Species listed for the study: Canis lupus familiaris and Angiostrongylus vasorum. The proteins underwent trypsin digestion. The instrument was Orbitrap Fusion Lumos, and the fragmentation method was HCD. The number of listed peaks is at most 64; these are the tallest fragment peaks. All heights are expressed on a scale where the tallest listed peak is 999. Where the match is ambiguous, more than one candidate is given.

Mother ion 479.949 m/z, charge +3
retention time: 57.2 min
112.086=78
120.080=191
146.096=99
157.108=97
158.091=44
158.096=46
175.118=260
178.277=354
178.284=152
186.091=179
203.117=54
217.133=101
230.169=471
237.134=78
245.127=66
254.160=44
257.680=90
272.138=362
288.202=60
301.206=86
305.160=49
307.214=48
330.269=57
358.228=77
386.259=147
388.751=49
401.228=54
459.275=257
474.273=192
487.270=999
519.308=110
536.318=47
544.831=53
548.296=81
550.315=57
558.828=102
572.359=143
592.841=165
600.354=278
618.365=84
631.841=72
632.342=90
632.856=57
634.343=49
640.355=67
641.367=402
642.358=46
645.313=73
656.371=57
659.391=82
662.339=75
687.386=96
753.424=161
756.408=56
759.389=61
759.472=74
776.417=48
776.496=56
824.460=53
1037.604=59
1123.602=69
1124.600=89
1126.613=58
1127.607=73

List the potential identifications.
RPFFNPK[TMT6plex]FR
Certainty: 0.99
Other candidates: none in contention

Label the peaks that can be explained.
112.09: Imm-R-NH3; 120.08: Imm-F; 157.11: y1-H2O; 158.09: y1-NH3; 175.12: y1; 230.17: whole tag; 237.13: b2-NH3; 254.16: b2; 305.16: y2-NH3; 388.75: y4 2+; 401.23: b3; 474.27: precursor-NH3 3+; 519.31: y6 2+; 548.30: b4; 550.32: b7-NH3 2+; 558.83: b7 2+; 592.84: y7 2+; 632.86: y8-NH3 2+; 634.34: a5; 641.37: y8 2+; 645.31: b5-NH3; 662.34: b5; 759.39: b6; 759.47: y4-NH3; 776.50: y4; 1037.60: y6

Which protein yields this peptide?
Clusterin (CLU, P25473, Canis lupus), residues 215 to 223.

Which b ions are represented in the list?
b2, b3, b4, b5, b6 and b7.

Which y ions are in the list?
y1, y4, y6, y7 and y8.

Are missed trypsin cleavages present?
1 altogether: after K7.